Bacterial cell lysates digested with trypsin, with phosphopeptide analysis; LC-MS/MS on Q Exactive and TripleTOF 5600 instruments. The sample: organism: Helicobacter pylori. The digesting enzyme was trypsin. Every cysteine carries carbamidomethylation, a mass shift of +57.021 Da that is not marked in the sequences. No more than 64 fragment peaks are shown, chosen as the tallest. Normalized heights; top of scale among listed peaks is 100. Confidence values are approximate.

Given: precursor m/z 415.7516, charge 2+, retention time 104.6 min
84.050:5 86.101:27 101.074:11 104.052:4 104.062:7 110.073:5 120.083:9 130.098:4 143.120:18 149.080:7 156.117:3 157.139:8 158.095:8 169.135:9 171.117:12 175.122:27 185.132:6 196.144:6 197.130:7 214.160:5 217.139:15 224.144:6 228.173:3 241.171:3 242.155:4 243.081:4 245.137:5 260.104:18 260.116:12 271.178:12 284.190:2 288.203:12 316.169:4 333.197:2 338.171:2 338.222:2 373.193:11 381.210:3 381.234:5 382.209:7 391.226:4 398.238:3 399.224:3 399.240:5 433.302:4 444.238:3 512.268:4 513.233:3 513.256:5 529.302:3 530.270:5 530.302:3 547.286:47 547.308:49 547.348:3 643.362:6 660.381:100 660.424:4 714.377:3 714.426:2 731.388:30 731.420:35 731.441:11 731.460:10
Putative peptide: VAIMQLR
Reliability: near certain
Not ruled out: n/a
PTMs: none | Elemental formula: C36H67N11O9S | Calculated monoisotopic mass: 829.4844 Da | Mass error: +5.1 ppm | Explained intensity: 47% | Cleavages seen: 5 of 6 | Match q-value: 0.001 | Measured neutral mass: 829.489 Da | Order not shown by the fragments: M4-Q5
Explained peaks: {"immonium M": 104.052, "a2": 143.120, "y1-17": 158.095, "y1": 175.122, "internal MQ": 260.104, "y2-17": 271.178, "y2": 288.203, "internal AIM": 316.169, "internal IMQ": 373.193, "y3-17": 399.240, "y4-17": 530.270, "y4": 547.308, "y5-17": 643.362, "y5": 660.381, "y6": 731.420}